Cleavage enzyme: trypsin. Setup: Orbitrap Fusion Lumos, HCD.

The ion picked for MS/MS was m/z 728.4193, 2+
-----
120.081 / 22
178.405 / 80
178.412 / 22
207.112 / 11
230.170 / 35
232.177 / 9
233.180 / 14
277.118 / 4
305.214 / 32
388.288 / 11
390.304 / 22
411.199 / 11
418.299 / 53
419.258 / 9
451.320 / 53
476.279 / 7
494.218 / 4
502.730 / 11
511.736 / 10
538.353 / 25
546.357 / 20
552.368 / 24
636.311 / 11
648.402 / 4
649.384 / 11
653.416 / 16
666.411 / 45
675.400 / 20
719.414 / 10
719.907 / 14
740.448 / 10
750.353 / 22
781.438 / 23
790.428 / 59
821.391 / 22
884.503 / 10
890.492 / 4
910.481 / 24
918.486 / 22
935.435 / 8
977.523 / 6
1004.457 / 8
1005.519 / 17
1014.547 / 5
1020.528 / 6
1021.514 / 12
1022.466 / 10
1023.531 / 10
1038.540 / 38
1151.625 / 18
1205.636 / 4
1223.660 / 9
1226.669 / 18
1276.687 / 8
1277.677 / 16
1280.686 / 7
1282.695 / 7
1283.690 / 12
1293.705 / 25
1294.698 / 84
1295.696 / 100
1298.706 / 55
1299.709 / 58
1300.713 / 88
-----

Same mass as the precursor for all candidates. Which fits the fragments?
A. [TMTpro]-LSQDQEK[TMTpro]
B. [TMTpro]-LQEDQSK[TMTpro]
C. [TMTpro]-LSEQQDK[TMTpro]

B, which is [TMTpro]-LQEDQSK[TMTpro]. Looking at matched b and y ions, we get 4 for A, 12 for B and 5 for C.

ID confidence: almost certain
Fragment assignments: 305.214 = cleaved tag | 390.304 = a1 | 418.299 = b1 | 451.320 = y1 | 538.353 = y2 | 546.357 = b2 | 648.402 = y3-H2O | 649.384 = y3-NH3 | 666.411 = y3 | 675.400 = b3 | 719.414 = prec-H2O^2 | 719.907 = prec-NH3^2 | 781.438 = y4 | 790.428 = b4 | 890.492 = a5 | 910.481 = y5 | 918.486 = b5 | 977.523 = a6 | 1005.519 = b6 | 1020.528 = y6-H2O | 1021.514 = y6-NH3 | 1038.540 = y6